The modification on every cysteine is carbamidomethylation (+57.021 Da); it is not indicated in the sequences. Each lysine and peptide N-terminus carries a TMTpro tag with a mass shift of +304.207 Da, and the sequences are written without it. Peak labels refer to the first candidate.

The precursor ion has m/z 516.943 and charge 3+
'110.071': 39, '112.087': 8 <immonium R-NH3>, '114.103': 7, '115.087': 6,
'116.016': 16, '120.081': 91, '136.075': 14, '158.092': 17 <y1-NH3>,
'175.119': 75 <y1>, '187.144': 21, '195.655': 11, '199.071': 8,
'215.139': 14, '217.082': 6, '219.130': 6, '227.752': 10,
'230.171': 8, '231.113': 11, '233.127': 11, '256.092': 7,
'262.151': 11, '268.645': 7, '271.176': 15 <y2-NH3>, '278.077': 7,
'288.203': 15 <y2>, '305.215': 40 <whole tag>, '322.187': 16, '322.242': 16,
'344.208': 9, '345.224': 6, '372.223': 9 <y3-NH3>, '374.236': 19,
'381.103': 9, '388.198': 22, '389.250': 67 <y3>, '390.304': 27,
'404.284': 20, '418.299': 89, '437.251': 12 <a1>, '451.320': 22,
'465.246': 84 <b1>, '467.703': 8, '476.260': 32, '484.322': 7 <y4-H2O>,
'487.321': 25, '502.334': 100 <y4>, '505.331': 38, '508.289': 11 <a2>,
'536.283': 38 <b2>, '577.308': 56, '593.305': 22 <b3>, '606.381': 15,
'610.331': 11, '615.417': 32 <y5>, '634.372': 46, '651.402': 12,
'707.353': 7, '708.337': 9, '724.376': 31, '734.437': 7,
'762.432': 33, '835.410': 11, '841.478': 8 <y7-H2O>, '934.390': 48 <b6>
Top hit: CAGN[Ammonia-loss]EDIITLR
Conf.: tentative
Could also be: nothing close

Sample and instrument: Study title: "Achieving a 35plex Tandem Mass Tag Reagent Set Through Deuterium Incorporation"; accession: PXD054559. The sample was sourced from Homo sapiens. The sample: material: cells. Proteins were proteolysed with trypsin. The technique used to fragment the peptides was HCD.